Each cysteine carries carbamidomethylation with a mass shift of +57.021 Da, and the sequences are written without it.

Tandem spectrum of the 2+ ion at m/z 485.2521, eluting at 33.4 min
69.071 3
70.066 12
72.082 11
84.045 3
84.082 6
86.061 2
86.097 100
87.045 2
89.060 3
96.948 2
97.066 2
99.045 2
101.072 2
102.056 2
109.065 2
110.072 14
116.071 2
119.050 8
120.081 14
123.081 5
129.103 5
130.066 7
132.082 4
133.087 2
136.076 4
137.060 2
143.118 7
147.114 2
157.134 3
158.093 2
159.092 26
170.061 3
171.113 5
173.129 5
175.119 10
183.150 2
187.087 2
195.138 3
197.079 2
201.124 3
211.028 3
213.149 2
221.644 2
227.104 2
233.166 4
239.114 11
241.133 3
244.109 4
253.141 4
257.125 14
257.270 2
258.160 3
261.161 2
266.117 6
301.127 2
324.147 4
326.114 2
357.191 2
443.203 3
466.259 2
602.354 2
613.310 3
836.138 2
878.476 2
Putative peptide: IGWGLWHT (confidence 85%)
Monoisotopic mass: 968.4868 Da
Error: +2.9 ppm
Cleavages seen: 4 of 7
Protein: Transmembrane protein (NITMOv2_1063, A0A0K2G9G3)
Residues: 175-182
Taxon: Nitrospira moscoviensis
Residues the ladder does not order: I1-G2, G4-L5, H7-T8
Fragment annotation: 86.097 is immonium L/I, 102.056 is y1-H2O, 110.072 is immonium H, 143.118 is a2, 159.092 is immonium W, 171.113 is b2, 239.114 is y2-H2O, 244.109 is int GW, 257.125 is y2, 324.147 is int WH, 357.191 is b3, 443.203 is y3, 613.310 is y5

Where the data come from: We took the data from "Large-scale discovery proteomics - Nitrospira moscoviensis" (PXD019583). The sample was obtained from Nitrospira moscoviensis. The sample: strain: M-1; genome: NZ_CP011801.1; material: cells; medium: NOB mineral salts medium with nitrite; setting: membrane bioreactor, steady state; extract: membrane protein fraction (DDM solubilised). Peptides were produced with trypsin as the protease. Acquisition instrument: Q Exactive.